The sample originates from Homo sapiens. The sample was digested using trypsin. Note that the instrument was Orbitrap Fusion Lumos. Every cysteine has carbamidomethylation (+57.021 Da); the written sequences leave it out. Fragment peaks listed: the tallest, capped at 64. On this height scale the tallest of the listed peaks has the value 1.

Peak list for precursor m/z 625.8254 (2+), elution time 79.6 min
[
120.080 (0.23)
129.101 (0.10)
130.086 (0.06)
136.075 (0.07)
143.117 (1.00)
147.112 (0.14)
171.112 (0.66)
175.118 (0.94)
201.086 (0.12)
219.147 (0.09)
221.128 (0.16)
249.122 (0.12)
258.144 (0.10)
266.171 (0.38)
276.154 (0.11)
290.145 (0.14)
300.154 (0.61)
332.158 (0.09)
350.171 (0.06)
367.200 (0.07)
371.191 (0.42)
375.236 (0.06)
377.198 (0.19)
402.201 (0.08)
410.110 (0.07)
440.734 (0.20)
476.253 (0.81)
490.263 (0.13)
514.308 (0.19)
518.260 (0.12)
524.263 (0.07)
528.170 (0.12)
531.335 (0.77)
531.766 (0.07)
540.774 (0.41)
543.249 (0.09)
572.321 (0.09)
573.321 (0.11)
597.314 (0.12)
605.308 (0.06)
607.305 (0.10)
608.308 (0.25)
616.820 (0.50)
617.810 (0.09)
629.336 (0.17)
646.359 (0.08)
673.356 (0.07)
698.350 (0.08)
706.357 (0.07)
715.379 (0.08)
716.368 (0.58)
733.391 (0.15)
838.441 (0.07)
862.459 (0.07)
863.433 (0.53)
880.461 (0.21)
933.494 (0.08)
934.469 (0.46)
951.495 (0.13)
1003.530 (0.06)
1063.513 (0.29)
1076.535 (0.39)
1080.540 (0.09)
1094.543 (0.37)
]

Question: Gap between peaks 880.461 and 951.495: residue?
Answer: The interval measures 71.034 and matches alanine (A), residue mass 71.037.

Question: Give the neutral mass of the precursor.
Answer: 1249.636 Da, found by subtracting 1.00728 from the m/z and multiplying the difference by 2.

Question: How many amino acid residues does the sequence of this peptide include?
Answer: Peptide length = 11 residues.

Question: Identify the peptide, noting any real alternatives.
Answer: GLEAFSDSLRR
Certainty: firm, 99%

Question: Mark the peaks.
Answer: y1 (175.12), y4 (531.34), y5 (646.36), y6 (733.39), y6^2 (367.20), y7 (880.46), y7^2 (440.73), y8 (951.50), y8^2 (476.25), y9 (1080.54), y9^2 (540.77), y10^2 (597.31), b2 (171.11), b3 (300.15), b4 (371.19), b5 (518.26), b10 (1076.54), y4-NH3 (514.31), y5-NH3 (629.34), y6-H2O (715.38), y6-NH3 (716.37), y7-NH3 (863.43), y8-H2O (933.49), y8-NH3 (934.47), y9-NH3 (1063.51), y9-H2O^2 (531.77), a2 (143.12), a5 (490.26), precursor-H2O^2 (616.82), internal EA (201.09), immonium F (120.08)

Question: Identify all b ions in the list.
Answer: b2, b3, b4, b5 and b10.

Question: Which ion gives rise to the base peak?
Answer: Peak at m/z 143.117, assigned a2: the first 2 residues (GL), charge 1+, minus CO.